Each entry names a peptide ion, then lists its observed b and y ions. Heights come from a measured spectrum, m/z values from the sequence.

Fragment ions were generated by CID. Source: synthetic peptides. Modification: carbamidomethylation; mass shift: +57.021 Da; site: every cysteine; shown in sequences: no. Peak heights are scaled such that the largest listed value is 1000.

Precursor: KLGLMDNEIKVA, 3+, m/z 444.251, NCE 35
[189.123, 80] y2
[215.655, 30] y4++
[242.186, 80] b2
[272.170, 20] b5++
[280.176, 20] y5++
[299.208, 20] b3
[317.218, 400] y3
[329.683, 70] b6++
[337.198, 180] y6++
[386.705, 140] b7++
[394.711, 100] y7++
[412.292, 240] b4
[430.302, 1000] y4
[451.226, 430] b8++
[460.231, 60] y8++
[507.768, 80] b9++
[543.332, 210] b5
[545.284, 80] y10++
[559.345, 150] y5
[571.816, 340] b10++
[601.826, 20] y11++
[621.350, 490] b11++
[658.359, 170] b6
[673.388, 40] y6
[772.402, 90] b7
[788.415, 30] y7
[901.445, 40] b8
[1014.529, 40] b9

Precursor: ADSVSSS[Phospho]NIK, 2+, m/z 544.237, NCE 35
[187.071, 70] b2
[260.197, 40] y2
[274.103, 80] b3
[373.172, 120] b4
[374.240, 50] y3
[451.205, 240] y8++
[460.204, 80] b5
[508.718, 50] y9++
[628.270, 160] y5
[715.302, 1000] y6
[814.371, 120] y7
[828.277, 30] b8
[901.403, 130] y8
[941.361, 60] b9

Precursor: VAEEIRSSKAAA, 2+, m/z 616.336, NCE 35
[232.129, 30] y3
[300.155, 30] b3
[360.224, 30] y4
[402.240, 30] y8++
[429.198, 90] b4
[447.256, 20] y5
[466.762, 80] y9++
[500.775, 140] b9++
[531.283, 180] y10++
[534.288, 50] y6
[536.293, 860] b10++
[542.282, 30] b5
[566.801, 270] y11++
[571.812, 1000] b11++
[690.389, 110] y7
[698.383, 110] b6
[785.415, 60] b7
[803.473, 130] y8
[872.447, 210] b8
[932.516, 70] y9
[1000.542, 200] b9
[1061.559, 90] y10
[1071.579, 30] b10
[1132.596, 20] y11

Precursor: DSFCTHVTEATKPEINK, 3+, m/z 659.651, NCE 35
[203.066, 16] b2
[261.156, 47] y2
[300.671, 16] y5++
[350.135, 47] b3
[364.719, 47] y6++
[374.240, 125] y3
[415.243, 47] y7++
[424.174, 31] b7++
[450.761, 234] y8++
[474.698, 16] b8++
[503.282, 62] y4
[510.165, 62] b4
[515.282, 78] y9++
[539.219, 62] b9++
[565.806, 234] y10++
[574.737, 125] b10++
[600.335, 688] y5
[611.213, 125] b5
[615.340, 375] y11++
[625.261, 141] b11++
[683.870, 391] y12++
[689.309, 31] b12++
[728.430, 125] y6
[734.394, 656] y13++
[737.835, 47] b13++
[748.272, 47] b6
[802.357, 188] b14++
[814.409, 1000] y14++
[829.478, 125] y7
[847.340, 94] b7
[858.898, 94] b15++
[887.943, 516] y15++
[900.515, 94] y8
[915.920, 156] b16++
[931.459, 62] y16++
[948.388, 47] b8
[1029.557, 78] y9
[1077.431, 94] b9
[1130.605, 94] y10
[1148.468, 109] b10
[1229.674, 16] y11
[1249.515, 109] b11
[1377.610, 16] b12

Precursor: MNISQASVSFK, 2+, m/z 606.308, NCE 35
[246.091, 410] b2
[294.181, 50] y2
[359.175, 220] b3
[381.213, 270] y3
[446.207, 60] b4
[480.282, 80] y4
[483.766, 50] y9++
[540.788, 50] y10++
[567.314, 210] y5
[574.265, 100] b5
[638.351, 280] y6
[645.302, 70] b6
[732.334, 30] b7
[766.409, 230] y7
[831.403, 100] b8
[853.441, 1000] y8
[918.435, 30] b9
[966.525, 480] y9
[1065.503, 20] b10
[1080.568, 90] y10

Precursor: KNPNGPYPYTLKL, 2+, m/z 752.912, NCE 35
[243.145, 40] b2
[260.197, 40] y2
[373.281, 80] y3
[386.193, 10] b7++
[434.719, 20] b8++
[449.258, 10] y7++
[454.241, 20] b4
[474.329, 50] y4
[497.784, 30] y8++
[511.262, 30] b5
[516.251, 20] b9++
[526.295, 30] y9++
[566.775, 40] b10++
[583.316, 40] y10++
[608.315, 50] b6
[623.317, 60] b11++
[631.843, 130] y11++
[637.392, 60] y5
[687.364, 540] b12++
[688.864, 240] y12++
[734.445, 1000] y6
[771.378, 60] b7
[868.431, 20] b8
[897.508, 30] y7
[994.561, 80] y8
[1031.495, 60] b9
[1051.582, 190] y9
[1132.542, 90] b10
[1165.625, 30] y10
[1245.626, 300] b11
[1262.678, 350] y11
[1376.721, 70] y12

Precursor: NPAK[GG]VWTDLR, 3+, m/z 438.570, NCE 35
[175.119, 50] y1
[212.103, 110] b2
[252.642, 130] y4++
[263.143, 70] b4++
[283.140, 80] b3
[288.203, 550] y2
[312.677, 250] b5++
[345.682, 380] y5++
[395.216, 630] y6++
[403.230, 420] y3
[405.716, 620] b6++
[456.240, 100] b7++
[504.278, 1000] y4
[513.754, 260] b8++
[516.285, 200] y7++
[525.278, 70] b4
[551.804, 310] y8++
[570.296, 30] b9++
[600.330, 580] y9++
[624.346, 190] b5
[690.357, 330] y5
[789.425, 30] y6
[810.426, 30] b6

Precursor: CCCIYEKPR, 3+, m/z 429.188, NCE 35
[136.589, 92] y2++
[175.119, 39] y1
[200.637, 132] y3++
[265.158, 53] y4++
[272.172, 710] y2
[321.069, 105] b2
[346.690, 500] y5++
[400.267, 263] y3
[403.232, 368] y6++
[481.099, 66] b3
[483.247, 1000] y7++
[529.309, 382] y4
[556.222, 53] b8++
[563.263, 553] y8++
[594.183, 211] b4
[692.373, 197] y5
[757.247, 39] b5
[886.289, 13] b6

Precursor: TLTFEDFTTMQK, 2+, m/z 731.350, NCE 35
[215.139, 50] b2
[275.171, 40] y2
[316.187, 90] b3
[378.191, 20] y6++
[406.212, 140] y3
[463.255, 40] b4
[507.260, 450] y4
[592.298, 120] b5
[608.307, 300] y5
[624.284, 700] y10++
[680.826, 20] y11++
[707.325, 140] b6
[755.376, 220] y6
[854.393, 80] b7
[870.403, 530] y7
[955.441, 160] b8
[999.445, 600] y8
[1056.488, 50] b9
[1146.514, 480] y9
[1187.529, 90] b10
[1247.561, 1000] y10
[1315.588, 120] b11

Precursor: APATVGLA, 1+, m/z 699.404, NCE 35
[240.134, 27] b3
[260.160, 14] y3
[341.182, 137] b4
[359.229, 14] y4
[440.250, 384] b5
[460.277, 137] y5
[497.272, 178] b6
[531.314, 27] y6
[610.356, 1000] b7
[628.366, 55] y7

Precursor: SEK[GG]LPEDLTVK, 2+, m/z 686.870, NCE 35
[347.229, 20] y3
[459.220, 190] b3
[460.313, 70] y4
[513.759, 20] b8++
[572.304, 410] b4
[575.340, 30] y5
[578.832, 360] y9++
[669.357, 30] b5
[704.383, 10] y6
[801.435, 1000] y7
[913.426, 30] b7
[914.519, 340] y8
[1026.510, 20] b8
[1127.558, 10] b9
[1156.657, 20] y9
[1226.626, 20] b10

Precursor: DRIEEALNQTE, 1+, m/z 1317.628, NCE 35
[514.262, 30] b4
[643.305, 70] b5
[714.342, 10] b6
[827.426, 20] b7
[941.469, 40] b8
[1069.527, 30] b9
[1170.575, 50] b10
[1202.601, 1000] y10

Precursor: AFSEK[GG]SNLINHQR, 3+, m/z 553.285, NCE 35
[175.119, 10] y1
[219.113, 90] b2
[220.622, 10] y3++
[277.643, 20] y4++
[303.178, 30] y2
[306.145, 20] b3
[334.185, 20] y5++
[390.727, 20] y6++
[435.187, 10] b4
[439.704, 10] b7++
[440.236, 50] y3
[447.749, 20] y7++
[491.265, 120] y8++
[496.246, 50] b8++
[554.279, 10] y4
[612.334, 170] y9++
[667.363, 150] y5
[677.325, 270] b5
[678.339, 40] b11++
[720.371, 1000] y11++
[742.368, 20] b12++
[764.357, 20] b6
[780.448, 10] y6
[793.905, 30] y12++
[878.400, 10] b7
[991.484, 20] b8